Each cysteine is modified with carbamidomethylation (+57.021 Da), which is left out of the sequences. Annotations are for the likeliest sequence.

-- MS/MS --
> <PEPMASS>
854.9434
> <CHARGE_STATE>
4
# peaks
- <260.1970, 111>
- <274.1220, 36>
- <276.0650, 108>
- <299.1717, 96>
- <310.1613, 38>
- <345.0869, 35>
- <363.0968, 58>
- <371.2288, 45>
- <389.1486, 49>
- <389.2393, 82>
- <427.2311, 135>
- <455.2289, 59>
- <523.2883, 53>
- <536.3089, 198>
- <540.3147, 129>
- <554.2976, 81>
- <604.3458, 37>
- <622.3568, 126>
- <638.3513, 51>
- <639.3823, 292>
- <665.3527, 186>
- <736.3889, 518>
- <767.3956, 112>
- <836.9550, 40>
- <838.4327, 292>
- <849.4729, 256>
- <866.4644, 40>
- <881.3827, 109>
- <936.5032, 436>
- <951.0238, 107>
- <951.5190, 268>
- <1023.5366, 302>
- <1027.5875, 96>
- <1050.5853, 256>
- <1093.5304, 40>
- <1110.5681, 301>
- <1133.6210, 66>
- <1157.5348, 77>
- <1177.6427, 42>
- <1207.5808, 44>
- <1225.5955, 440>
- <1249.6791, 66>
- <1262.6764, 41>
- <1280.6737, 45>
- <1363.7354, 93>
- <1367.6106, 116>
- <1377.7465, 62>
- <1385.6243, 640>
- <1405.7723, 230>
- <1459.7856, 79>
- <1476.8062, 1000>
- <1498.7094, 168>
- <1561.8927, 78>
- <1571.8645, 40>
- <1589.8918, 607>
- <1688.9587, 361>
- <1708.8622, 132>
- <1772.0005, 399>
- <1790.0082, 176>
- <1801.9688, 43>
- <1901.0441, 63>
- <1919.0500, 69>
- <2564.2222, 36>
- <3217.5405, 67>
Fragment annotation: 260.1970 y(2), 389.2393 y(3), 536.3089 y(4), 665.3527 y(5), 736.3889 y(6), 849.4729 y(7), 936.5032 y(8), 1023.5366 y(9), 1110.5681 y(10), 1225.5955 y(11), 1385.6243 y(12), 1498.7094 y(13), 299.1717 b(3), 427.2311 b(4), 540.3147 b(5), 639.3823 b(6), 1405.7723 b(13), 1476.8062 b(14), 1589.8918 b(15), 1688.9587 b(16), 1790.0082 b(17), 1919.0500 b(18), 371.2288 y(3)-H2O, 1207.5808 y(11)-H2O, 1367.6106 y(12)-H2O, 523.2883 b(5)-NH3, 622.3568 b(6)-NH3, 1459.7856 b(14)-NH3, 1772.0005 b(17)-H2O, 1901.0441 b(18)-H2O, 951.0238 b(18)-H2O(2+), 951.5190 b(18)-NH3(2+), 1561.8927 a(15), 274.1220 IC internal, 276.0650 CD internal, 345.0869 CDS-H2O internal, 363.0968 CDS internal, 389.1486 ICD internal, 638.3513 PKPSEV internal
Matches:
  LNAQLVPKPSEVEALVTEICDSSSIAEFELK: 99%
Calculated mass: 3415.7433 Da | Precursor mass error: +0.4 ppm | Share of listed intensity explained: 81% | Bonds covered: 21 of 30 | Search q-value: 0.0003

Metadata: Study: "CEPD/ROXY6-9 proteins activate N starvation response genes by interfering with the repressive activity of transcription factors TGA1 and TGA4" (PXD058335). Material from Arabidopsis thaliana was analysed. Recorded for this sample: strain: Col-0; material: root; treatment: biotin 150 µM, 1 h; extract: streptavidin pull-down of biotinylated proteins. Enzyme used for proteolysis: trypsin. Instrument: Q Exactive HF. The peak lists were processed by MaxQuant, which moves fragments of known charge to their 1+ m/z.